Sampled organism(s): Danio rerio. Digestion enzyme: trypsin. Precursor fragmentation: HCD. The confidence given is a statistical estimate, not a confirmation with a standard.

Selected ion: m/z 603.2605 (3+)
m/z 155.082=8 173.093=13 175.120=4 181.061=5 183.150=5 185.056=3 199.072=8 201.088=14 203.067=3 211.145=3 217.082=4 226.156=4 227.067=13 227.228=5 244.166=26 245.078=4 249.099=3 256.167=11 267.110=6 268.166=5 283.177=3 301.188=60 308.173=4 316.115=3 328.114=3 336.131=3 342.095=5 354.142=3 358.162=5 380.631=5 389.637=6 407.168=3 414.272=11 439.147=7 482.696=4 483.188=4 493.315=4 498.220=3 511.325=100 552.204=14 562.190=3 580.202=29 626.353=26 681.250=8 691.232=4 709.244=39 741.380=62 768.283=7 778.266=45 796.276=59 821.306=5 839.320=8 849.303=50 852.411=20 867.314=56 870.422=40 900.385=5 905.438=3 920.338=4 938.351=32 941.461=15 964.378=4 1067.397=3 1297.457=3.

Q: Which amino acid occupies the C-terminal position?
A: Lysine (K).

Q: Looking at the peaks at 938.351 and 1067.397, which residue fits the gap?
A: They sit 129.046 apart, and that matches glutamate (E) (residue mass 129.043).

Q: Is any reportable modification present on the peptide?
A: Yes, namely cyclisation to pyroglutamate on the N-terminus.

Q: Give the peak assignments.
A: 511.325 is y_5, 741.380 is y_7, 301.188 is y_3, 796.276 is b_7, 867.314 is b_8, 849.303 is b_8-H2O, 778.266 is b_7-H2O, 870.422 is y_8, 709.244 is b_6, 938.351 is b_9, 580.202 is b_5, 244.166 is y_2, 626.353 is y_6, 852.411 is y_8-H2O, 941.461 is y_9, 201.088 is int(AE), 552.204 is a_5, 173.093 is int(AE-CO), 227.067 is b_2, 256.167 is y_5++, 414.272 is y_4, 681.250 is a_6, 199.072 is a_2, 155.082 is int(GP), 839.320 is a_8, 768.283 is a_7, 267.110 is int(EH), 389.637 is b_7-H2O++, 183.150 is int(PL-CO), 268.166 is int(PLG), 226.156 is y_2-H2O, 691.232 is b_6-H2O, 245.078 is int(ED), 217.082 is int(SE), 483.188 is int(SEHE), 920.338 is b_9-H2O, 1297.457 is b_12, 1067.397 is b_10, 328.114 is int(DDP), 185.056 is int(DS-H2O), 283.177 is y_3-H2O, 336.131 is int(SEH-H2O), 316.115 is int(AED), 211.145 is int(PL), 249.099 is int(EH-H2O), 203.067 is int(DS), 562.190 is b_5-H2O, 354.142 is int(SEH)

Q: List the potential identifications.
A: [Gln->pyro-Glu]-QDSEHESAAEDDPLGPK
Confidence in the match: 99%
Not ruled out: n/a

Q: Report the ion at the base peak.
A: The ion y_5 accounts for m/z 511.325: the last 5 residues (PLGPK), charge 1+.

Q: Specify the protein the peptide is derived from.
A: Zgc:55673 protein (lsm14b, A8E580), residues 292 to 308.

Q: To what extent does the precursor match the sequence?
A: The calculated m/z comes out at 603.2587, for an error of +2.9 ppm.